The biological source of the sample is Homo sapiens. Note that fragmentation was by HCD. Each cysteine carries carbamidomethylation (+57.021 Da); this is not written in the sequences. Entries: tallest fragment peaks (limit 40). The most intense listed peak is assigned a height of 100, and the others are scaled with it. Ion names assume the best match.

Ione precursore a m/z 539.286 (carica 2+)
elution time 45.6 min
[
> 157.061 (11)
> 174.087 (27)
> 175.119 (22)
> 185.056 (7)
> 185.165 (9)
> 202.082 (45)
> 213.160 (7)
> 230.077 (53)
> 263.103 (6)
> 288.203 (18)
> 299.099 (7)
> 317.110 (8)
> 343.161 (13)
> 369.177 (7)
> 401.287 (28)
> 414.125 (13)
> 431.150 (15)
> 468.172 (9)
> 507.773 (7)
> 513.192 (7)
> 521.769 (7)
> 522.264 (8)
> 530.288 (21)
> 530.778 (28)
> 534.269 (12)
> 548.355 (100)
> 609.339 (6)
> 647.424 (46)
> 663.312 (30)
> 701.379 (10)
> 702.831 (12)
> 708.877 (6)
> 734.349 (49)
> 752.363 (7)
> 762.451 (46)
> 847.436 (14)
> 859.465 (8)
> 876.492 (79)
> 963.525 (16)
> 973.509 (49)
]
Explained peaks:
ion	m/z
y4	548.355
y7	876.492
int(ND)	230.077
y5	647.424
y6	762.451
b2	202.082
y3	401.287
precursor-NH3++	530.778
a2	174.087
y1	175.119
precursor-H2O++	530.288
y2	288.203
y8	963.525
b4	431.150
b4-NH3	414.125
y7-NH3	859.465
int(SND)	317.110
b2-NH3	185.056
b3-NH3	299.099
b5-NH3	513.192
Match: NSNDVFLLR [almost certain, 99%]
Elemental formula: C47H76N14O15
Share of listed intensity explained: 68%
Precursor neutral mass: 1076.557 Da
Stretches of unproven order: none